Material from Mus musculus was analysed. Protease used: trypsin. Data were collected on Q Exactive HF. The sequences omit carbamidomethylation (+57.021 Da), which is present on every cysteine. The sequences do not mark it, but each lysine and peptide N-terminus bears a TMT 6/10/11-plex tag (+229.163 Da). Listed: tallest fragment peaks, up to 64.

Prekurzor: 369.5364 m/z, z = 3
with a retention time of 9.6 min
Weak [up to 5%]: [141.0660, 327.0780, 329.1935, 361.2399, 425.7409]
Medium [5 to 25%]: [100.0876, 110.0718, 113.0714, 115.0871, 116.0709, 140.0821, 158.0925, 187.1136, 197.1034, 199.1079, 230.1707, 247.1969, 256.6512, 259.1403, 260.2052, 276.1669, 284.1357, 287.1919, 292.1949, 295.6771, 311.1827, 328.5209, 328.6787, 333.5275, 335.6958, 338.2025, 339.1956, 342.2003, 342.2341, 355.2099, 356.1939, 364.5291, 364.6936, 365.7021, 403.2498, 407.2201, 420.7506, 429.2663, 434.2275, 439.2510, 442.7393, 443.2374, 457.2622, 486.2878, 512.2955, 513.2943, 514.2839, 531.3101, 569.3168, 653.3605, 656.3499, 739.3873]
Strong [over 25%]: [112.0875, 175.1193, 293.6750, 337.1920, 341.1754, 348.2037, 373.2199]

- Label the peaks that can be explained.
  y1+ 175.12 | y2+ 276.17 | y3+ 373.22 | y3++ 187.11 | y5++ 293.68 | y6++ 337.19 | b1+ 287.19 | b2+ 434.23 | y1-NH3+ 158.09 | y2-NH3+ 259.14 | y3-H2O+ 355.21 | y3-NH3+ 356.19 | y4-NH3+ 512.30 | y4-NH3++ 256.65 | y5-NH3+ 569.32 | y6-NH3+ 656.35 | y6-NH3++ 328.68 | b3-CH4SO+ 457.26 | b4-CH4SO+ 514.28 | b6-H2O++ 407.22 | precursor-CH4SO+++ 348.20 | int. PT 199.11 | int. GRP 311.18 | R-NH3 immonium 112.09 | tag ion 230.17

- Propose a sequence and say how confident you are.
  GM(+15.99)SGRPTR
Probability: 0.99

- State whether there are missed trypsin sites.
  Zero.

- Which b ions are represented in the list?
  b1 and b2.